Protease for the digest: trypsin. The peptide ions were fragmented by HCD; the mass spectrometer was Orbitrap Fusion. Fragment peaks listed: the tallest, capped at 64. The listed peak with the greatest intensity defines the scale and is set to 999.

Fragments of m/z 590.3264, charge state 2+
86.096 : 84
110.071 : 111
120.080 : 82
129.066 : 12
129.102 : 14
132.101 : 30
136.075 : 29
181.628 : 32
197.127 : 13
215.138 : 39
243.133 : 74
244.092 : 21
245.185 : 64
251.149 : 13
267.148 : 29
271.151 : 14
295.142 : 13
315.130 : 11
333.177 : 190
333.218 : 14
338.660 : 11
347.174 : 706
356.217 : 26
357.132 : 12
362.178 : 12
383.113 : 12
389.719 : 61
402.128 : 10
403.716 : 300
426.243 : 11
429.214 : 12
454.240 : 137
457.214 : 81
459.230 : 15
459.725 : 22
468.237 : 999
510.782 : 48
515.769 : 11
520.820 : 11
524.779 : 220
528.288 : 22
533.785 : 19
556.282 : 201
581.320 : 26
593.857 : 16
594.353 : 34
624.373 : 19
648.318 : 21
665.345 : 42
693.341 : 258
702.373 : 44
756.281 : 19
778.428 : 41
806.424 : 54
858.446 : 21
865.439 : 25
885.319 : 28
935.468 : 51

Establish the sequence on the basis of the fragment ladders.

The neutral mass of the precursor (m/z 590.3264, 2+) is 1178.638 Da.

y series, C-terminal end first, starting from the mass of water plus a proton (19.018):
y1 132.101: +113.083 = L/I
y2 245.185: +113.084 = L/I
y? 624.373: +379.188 = an open gap
Intact peptide (MH+) less the final y ion: 555.27 = an open gap

b ions read from the N-terminal end; the starting point is a proton (1.007):
b2 271.151: +270.144 = tentatively N + R, order unknown
b? 457.214: +186.063 = tentatively W, or A + D, or E + G, order unknown
b? 556.282: +99.068 = V
b? 693.341: +137.059 = H
b? 806.424: +113.083 = L/I
b? 935.468: +129.044 = E
Final b -> MH+ less water: 226.17 = a gap consistent with L/I + L/I

These singly charged ions give only part of the sequence: [gap 270.144][gap 186.063]VHLELL. Any L could be I.

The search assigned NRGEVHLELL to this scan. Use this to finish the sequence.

270.144 = NR (calculated 270.144)
186.063 = GE (calculated 186.064)
Whole peptide: calculated 1178.641 Da, measured 1178.638.

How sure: secure
Annotation:
468.24,b8++
347.17,b6++
403.72,b7++
693.34,b6
524.78,b9++
556.28,b5
110.07,immonium H
86.10,immonium L/I
457.21,b4
243.13,LE internal
245.19,y2
806.42,b7
935.47,b8
665.35,a6
778.43,a7
215.14,LE-CO internal
132.10,y1
581.32,precursor-H2O++
356.22,y3-H2O
459.73,b8-NH3++
528.29,a5
624.37,y5
459.23,b8-H2O++
271.15,b2
251.15,HL internal
515.77,b9-H2O++
338.66,b6-NH3++